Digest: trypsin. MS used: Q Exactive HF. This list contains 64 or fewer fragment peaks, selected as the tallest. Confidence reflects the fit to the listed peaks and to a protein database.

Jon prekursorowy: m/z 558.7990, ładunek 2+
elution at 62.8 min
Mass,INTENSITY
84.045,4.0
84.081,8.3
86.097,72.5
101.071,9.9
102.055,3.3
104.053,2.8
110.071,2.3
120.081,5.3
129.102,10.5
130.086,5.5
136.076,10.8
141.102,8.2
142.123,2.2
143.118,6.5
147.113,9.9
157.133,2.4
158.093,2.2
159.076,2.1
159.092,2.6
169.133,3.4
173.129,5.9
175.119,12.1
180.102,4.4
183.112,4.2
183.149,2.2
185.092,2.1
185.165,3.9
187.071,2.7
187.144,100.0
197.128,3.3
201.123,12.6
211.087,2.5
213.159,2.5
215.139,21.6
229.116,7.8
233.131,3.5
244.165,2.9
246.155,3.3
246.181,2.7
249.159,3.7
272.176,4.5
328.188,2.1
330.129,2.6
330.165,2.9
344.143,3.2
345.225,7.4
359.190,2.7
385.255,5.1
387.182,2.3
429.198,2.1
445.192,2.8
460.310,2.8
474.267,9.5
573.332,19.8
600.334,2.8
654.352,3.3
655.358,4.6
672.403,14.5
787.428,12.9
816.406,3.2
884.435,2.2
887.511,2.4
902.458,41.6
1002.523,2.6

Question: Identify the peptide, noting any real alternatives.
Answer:
- TLDDVVEVAR (99%)

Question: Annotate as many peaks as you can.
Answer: 175.119 y1, 246.155 y2, 345.225 y3, 474.267 y4, 573.332 y5, 672.403 y6, 787.428 y7, 902.458 y8, 215.139 b2, 330.165 b3, 445.192 b4, 158.093 y1-17, 197.128 b2-18, 187.144 a2, 201.123 internal LD-28, 229.116 internal LD, 328.188 internal VVE, 330.129 internal DDV, 344.143 internal LDD, 429.198 internal DDVV, 84.045 imm. E-18, 86.097 imm. L/I, 102.055 imm. E

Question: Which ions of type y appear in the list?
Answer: y1, y2, y3, y4, y5, y6, y7 and y8.

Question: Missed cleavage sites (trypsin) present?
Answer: None.

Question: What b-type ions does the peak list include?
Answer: b2, b3 and b4.